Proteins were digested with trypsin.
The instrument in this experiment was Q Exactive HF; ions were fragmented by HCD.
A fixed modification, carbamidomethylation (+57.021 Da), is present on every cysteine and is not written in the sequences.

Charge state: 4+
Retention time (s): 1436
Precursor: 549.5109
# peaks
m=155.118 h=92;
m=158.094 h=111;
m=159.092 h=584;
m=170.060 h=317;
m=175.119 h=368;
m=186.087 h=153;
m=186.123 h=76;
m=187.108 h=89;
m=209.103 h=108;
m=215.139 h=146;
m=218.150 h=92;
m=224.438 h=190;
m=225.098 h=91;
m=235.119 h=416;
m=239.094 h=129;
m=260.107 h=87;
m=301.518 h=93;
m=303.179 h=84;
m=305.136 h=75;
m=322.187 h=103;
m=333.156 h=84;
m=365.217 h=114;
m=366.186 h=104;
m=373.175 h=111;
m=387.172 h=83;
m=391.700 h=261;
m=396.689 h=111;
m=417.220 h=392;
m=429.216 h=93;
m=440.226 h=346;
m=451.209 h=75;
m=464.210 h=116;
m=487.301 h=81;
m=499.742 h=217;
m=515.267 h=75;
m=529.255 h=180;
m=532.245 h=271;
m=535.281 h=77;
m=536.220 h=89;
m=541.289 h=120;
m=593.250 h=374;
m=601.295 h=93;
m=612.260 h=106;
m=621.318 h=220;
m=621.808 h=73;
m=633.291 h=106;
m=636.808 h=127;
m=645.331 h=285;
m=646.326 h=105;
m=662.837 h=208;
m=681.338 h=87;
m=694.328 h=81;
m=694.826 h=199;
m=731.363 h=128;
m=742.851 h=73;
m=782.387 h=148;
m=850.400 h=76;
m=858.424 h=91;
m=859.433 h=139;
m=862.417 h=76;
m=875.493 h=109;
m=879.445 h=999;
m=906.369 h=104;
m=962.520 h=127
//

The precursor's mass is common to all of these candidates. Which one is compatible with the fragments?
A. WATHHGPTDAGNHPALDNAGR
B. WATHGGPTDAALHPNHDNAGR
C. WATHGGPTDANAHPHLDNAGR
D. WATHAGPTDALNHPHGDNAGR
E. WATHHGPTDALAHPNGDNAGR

C, i.e. WATHGGPTDANAHPHLDNAGR. Matched b and y ions: 7 for A, 9 for B, 13 for C, 5 for D and 6 for E.

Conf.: confident
Marked peaks:
| m/z | ion |
|---|---|
| 158.094 | y1-NH3 |
| 159.092 | imm. W |
| 175.119 | y1 |
| 186.087 | internal AN |
| 209.103 | internal AH |
| 235.119 | internal HP |
| 303.179 | y3 |
| 391.700 | y7++ |
| 417.220 | y4 |
| 440.226 | y8++ |
| 529.255 | y15+++ |
| 532.245 | y5 |
| 601.295 | y11++ |
| 645.331 | y6 |
| 694.328 | y13++ |
| 782.387 | y7 |
| 850.400 | y17++ |
| 862.417 | y8-NH3 |
| 879.445 | y8 |